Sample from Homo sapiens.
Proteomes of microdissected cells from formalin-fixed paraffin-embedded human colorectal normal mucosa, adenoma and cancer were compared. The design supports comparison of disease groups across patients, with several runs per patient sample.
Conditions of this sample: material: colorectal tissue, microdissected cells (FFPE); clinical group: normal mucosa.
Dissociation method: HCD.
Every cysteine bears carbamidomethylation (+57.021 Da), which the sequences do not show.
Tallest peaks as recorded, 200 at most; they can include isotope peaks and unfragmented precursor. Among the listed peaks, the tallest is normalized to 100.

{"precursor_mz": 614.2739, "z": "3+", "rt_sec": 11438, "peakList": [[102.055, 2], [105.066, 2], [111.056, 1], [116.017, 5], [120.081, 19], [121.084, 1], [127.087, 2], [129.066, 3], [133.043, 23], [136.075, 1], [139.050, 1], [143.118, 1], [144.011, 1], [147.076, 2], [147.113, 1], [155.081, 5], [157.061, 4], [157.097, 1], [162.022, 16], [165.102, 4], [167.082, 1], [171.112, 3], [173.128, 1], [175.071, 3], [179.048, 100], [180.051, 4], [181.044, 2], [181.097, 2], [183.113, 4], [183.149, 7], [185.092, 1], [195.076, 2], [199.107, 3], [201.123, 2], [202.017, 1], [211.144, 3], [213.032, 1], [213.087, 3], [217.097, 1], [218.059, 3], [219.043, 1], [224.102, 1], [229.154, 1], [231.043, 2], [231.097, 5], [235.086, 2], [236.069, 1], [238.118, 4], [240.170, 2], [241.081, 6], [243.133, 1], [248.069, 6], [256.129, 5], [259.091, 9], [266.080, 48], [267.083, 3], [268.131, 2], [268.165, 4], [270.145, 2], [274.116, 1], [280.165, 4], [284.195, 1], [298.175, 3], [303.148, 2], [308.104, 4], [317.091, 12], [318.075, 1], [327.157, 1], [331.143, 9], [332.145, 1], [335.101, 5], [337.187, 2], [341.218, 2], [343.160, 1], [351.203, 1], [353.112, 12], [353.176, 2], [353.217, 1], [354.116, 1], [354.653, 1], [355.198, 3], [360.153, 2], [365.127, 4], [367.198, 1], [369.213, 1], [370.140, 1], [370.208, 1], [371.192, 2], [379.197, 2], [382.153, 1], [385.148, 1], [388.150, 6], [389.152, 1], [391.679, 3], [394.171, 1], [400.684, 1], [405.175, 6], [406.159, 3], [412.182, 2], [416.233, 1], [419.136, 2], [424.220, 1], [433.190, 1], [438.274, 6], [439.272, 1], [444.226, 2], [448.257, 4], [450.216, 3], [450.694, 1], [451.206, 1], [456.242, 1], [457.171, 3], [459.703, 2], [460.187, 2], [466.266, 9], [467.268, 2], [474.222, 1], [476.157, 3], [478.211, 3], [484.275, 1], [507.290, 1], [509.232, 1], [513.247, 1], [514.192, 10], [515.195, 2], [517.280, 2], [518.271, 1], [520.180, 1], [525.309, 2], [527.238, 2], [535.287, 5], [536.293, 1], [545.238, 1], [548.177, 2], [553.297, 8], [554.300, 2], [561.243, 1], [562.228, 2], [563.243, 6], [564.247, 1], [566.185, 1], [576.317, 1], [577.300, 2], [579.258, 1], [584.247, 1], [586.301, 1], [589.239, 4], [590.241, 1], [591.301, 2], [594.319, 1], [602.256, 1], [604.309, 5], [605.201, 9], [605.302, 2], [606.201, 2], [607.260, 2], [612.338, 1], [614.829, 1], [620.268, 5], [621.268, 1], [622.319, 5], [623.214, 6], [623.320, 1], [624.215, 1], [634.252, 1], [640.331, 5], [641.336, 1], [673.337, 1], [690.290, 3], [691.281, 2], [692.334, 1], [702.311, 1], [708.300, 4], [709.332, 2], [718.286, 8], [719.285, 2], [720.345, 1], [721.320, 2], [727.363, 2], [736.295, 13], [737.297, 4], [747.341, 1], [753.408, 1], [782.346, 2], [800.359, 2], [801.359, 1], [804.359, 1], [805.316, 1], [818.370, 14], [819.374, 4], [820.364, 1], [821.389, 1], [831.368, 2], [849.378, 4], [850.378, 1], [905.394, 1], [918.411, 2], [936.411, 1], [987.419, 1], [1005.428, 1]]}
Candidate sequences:
1. EEFCGLLSSPTGPLSSC - 0.99
Mods: only the fixed ones
Calculated monoisotopic mass: 1839.8019 Da
Mass error: -1.1 ppm
Intensity explained: 67%
Measured neutral mass: 1839.800 Da
Order not shown by the fragments: P13-L14
Peaks accounted for: a1+ 102.055, imm. F 120.081, imm. F isotope 121.084, int(GP-CO) 127.087, imm. C(cam) 133.043, int(GL-CO) 143.118, int(SS-CO) 147.076, int(GP) 155.081, int(SS-H2O) 157.061, int(SP-CO) 157.097, int(SP-H2O) 167.082, int(GL) 171.112, int(LS-CO) 173.128, int(SS) 175.071, y1+ 179.048, y1+ isotope 180.051, int(PT-H2O) 181.097, int(LS-H2O) 183.113, int(PL-CO) 183.149, int(SP) 185.092, int(PT) 199.107, int(LS) 201.123, int(PL) 211.144, int(CG) 218.059, a2+ 231.097, int(PTG-H2O) 238.118, b2-H2O+ 241.081, y2-H2O+ 248.069, int(PTG) 256.129, b2+ 259.091, y2+ 266.080, y2+ isotope 267.083, int(GPL) 268.165, int(PLS-H2O) 280.165, int(GLL) 284.195, int(PLS) 298.175, int(FC) 308.104, int(CGL) 331.143, int(CGL) isotope 332.145, y3-H2O+ 335.101, int(SPTG) 343.160, y3+ 353.112, y3+ isotope 354.116, int(GPLS) 355.198, int(FCG) 365.127, int(TGPL) 369.213, b3-H2O+ 388.150, b3-H2O+ isotope 389.152, b3+ 406.159, int(CGLL) 444.226, int(PTGPL) 466.266, int(PTGPL) isotope 467.268, int(FCGL) 478.211, y5-H2O+ 545.238, b4-H2O+ 548.177, int(PTGPLS) 553.297, int(PTGPLS) isotope 554.300, y5+ 563.243, y5+ isotope 564.247, b4+ 566.185, y6-H2O+ 602.256, b5-H2O+ 605.201, b5-H2O+ isotope 606.201, y6+ 620.268, y6+ isotope 621.268, b5+ 623.214, b5+ isotope 624.215, a6+ 708.300, b6-H2O+ 718.286, b6-H2O+ isotope 719.285, y7+ 721.320, b6+ 736.295, b6+ isotope 737.297, y8-H2O+ 800.359, y8-H2O+ isotope 801.359, y8+ 818.370, y8+ isotope 819.374, a7+ 821.389, b7-H2O+ 831.368, b7+ 849.378, b7+ isotope 850.378, y9+ 905.394, b8-H2O+ 918.411, b8+ 936.411, b9-H2O+ 1005.428